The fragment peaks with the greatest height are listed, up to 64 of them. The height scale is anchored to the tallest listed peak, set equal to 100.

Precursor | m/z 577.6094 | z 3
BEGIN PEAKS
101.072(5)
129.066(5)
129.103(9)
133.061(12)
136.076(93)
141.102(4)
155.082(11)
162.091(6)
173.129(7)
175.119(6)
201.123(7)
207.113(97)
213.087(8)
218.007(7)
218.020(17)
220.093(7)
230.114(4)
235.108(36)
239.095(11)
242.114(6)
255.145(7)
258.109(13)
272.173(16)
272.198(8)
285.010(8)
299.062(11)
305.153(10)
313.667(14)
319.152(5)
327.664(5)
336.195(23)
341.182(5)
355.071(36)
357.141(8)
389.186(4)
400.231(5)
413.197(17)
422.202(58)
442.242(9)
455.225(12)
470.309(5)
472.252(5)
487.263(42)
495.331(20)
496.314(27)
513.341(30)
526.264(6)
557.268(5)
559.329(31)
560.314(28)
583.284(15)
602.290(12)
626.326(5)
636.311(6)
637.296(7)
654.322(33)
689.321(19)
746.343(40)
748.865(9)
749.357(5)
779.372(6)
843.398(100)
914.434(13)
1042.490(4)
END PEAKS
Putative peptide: YAPDK(gg)QAPGSDSQPR
How sure: very strong
Modifications: a diglycine remnant of ubiquitin on K5 | Formula: C72H111N23O27 | Calculated monoisotopic mass: 1729.8020 Da | Precursor error: +2.5 ppm | Bonds covered: 11 of 14 | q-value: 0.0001 | Source protein: Sphingomyelin phosphodiesterase 4 (SMPD4, Q9NXE4) | Order not shown by the fragments: Y1-A2, P3-K5
Peak assignments: 101.07 is Imm-Q | 136.08 is Imm-Y | 155.08 is internal PG | 175.12 is y1 | 207.11 is a2 | 213.09 is internal PD | 235.11 is b2 | 242.11 is internal PGS | 255.15 is y2-NH3 | 272.17 is y2 | 357.14 is internal PGSD | 400.23 is y3 | 413.20 is y8-H2O^2 | 422.20 is y8^2 | 442.24 is internal K(gg)QA | 455.23 is internal PDK(gg) | 487.26 is y4 | 526.26 is internal APDK(gg) | 557.27 is internal DK(gg)QA | 583.28 is internal PDK(gg)Q | 602.29 is y5 | 654.32 is internal PDK(gg)QA | 689.32 is b5 | 746.34 is y7 | 748.87 is y13^2 | 843.40 is y8 | 914.43 is y9 | 1042.49 is b9

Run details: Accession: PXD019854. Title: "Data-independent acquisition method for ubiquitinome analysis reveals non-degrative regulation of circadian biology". The analysed material came from Homo sapiens. Recorded for this sample: strain: U2OS; material: cells; treatment: MG132 (proteasome inhibitor); dose: 10 µM; time: 4 h; medium: DMEM with 10% fetal bovine serum; extract: diGly (K-ε-GG) antibody enrichment; fraction: pool P1. Digestion protease: trypsin. Acquired on Q Exactive with HCD.